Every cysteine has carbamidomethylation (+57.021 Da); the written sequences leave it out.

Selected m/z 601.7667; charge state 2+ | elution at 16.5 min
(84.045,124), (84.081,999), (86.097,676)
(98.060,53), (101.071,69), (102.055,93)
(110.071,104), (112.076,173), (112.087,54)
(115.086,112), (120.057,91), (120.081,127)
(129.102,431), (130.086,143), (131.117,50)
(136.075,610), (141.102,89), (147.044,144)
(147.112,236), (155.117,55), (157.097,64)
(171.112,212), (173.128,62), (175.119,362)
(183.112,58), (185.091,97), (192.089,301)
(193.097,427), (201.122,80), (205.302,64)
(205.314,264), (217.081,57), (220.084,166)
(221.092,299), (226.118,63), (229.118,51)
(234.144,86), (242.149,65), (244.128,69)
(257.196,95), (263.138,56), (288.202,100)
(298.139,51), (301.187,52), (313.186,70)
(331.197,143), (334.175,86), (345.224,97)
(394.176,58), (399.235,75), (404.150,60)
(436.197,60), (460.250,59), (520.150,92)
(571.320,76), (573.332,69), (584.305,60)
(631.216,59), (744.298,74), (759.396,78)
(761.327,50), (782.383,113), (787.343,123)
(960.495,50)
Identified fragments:
* 147.112 = y1+ +K
* 234.144 = y2+ +S
* 331.197 = y3+ +P
* 221.092 = b2+ +GY
* 334.175 = b3+ +L
* 129.102 = y1-H2O+
* 130.086 = y1-NH3+
* 313.186 = y3-H2O+
* 193.097 = a2+
* 84.045 = Imm-E-H2O
* 84.081 = Imm-K-NH3
* 86.097 = Imm-L/I
* 102.055 = Imm-E
* 136.075 = Imm-Y
What it could be: {"GYLDKLEPSK + an iron(III) ion in place of three protons (+52.911 Da) (site open)": "75%"}
Measured neutral mass: 1201.519 Da

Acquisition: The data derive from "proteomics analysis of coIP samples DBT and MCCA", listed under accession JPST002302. The material is from Mus musculus. Protease used: trypsin. Fragment spectra were generated by HCD and measured on Q Exactive.